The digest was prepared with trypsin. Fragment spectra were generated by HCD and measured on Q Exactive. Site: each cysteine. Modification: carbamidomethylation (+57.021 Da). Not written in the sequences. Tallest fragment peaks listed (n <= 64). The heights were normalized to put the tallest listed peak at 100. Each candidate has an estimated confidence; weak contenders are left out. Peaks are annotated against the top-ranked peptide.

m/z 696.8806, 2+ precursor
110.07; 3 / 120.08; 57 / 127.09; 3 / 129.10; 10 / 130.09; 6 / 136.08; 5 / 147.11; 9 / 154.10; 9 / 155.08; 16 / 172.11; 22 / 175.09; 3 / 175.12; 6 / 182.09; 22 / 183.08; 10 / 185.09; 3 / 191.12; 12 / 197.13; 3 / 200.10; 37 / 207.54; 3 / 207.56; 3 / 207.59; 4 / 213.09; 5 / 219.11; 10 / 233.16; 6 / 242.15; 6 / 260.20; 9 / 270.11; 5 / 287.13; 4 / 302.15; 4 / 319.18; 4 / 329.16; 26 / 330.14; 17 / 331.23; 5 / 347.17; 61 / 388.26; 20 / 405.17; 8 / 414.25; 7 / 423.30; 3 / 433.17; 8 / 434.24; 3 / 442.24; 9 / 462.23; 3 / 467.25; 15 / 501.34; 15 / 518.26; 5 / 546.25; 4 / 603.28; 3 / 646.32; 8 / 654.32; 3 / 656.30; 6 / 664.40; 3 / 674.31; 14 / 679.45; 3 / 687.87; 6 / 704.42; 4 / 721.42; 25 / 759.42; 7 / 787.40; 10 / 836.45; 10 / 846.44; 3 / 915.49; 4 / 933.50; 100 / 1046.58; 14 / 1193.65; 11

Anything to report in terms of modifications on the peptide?
No modifications to list.

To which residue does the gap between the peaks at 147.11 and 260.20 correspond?
The peaks are 113.09 apart, matching leucine or isoleucine (L/I) with residue mass 113.08.

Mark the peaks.
imm F at 120.08, y(1)-H2O at 129.10, y(1)-NH3 at 130.09, imm Y at 136.08, y(1) at 147.11, a(2) at 172.11, b(2)-H2O at 182.09, b(2)-NH3 at 183.08, int. PD-CO at 185.09, int. AF-CO at 191.12, b(2) at 200.10, int. PD at 213.09, int. AF at 219.11, int. LGA at 242.15, y(2) at 260.20, int. PDG at 270.11, a(3) at 319.18, b(3)-H2O at 329.16, b(3)-NH3 at 330.14, y(3) at 331.23, b(3) at 347.17, y(4) at 388.26, int. PDGY at 433.17, b(4)-H2O at 442.24, y(9)^2 at 467.25, y(5) at 501.34, int. PDGYL at 546.25, b(6)-H2O at 654.32, y(6) at 664.40, precursor-H2O^2 at 687.87, y(7) at 721.42, y(8) at 836.45, y(9)-H2O at 915.49, y(9) at 933.50, y(10) at 1046.58, y(11) at 1193.65

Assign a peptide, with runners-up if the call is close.
QAFLPDGYLGALK
Confidence: 0.99
Other contenders: none in contention

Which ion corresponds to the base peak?
What appears at m/z 933.50 is y(9), namely the last 9 residues (PDGYLGALK), charge 1+.